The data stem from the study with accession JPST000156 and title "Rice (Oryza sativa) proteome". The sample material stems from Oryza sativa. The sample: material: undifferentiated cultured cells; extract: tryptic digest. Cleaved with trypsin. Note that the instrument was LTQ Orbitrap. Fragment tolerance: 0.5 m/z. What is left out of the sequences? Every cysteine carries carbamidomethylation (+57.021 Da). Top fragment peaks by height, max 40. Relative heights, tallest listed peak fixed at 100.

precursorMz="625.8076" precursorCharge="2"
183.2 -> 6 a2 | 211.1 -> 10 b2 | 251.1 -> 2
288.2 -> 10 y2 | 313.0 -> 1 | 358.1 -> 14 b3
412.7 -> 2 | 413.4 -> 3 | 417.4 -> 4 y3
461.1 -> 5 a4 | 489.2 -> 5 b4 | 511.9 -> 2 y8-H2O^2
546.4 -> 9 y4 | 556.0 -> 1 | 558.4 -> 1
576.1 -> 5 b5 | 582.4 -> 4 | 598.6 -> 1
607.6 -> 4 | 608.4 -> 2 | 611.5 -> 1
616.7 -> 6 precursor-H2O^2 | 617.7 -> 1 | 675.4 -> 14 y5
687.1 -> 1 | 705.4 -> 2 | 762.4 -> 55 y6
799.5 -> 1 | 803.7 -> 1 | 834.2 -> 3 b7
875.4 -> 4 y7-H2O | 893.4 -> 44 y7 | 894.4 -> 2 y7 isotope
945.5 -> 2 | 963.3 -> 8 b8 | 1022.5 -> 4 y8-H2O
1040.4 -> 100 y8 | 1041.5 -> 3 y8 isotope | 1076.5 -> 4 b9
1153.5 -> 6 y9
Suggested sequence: PLFMSEEELR [99%]
PTMs: none; Molecular formula: C55H87N13O18S; Calculated mass: 1249.6013 Da; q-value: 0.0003; Neutral mass: 1249.601 Da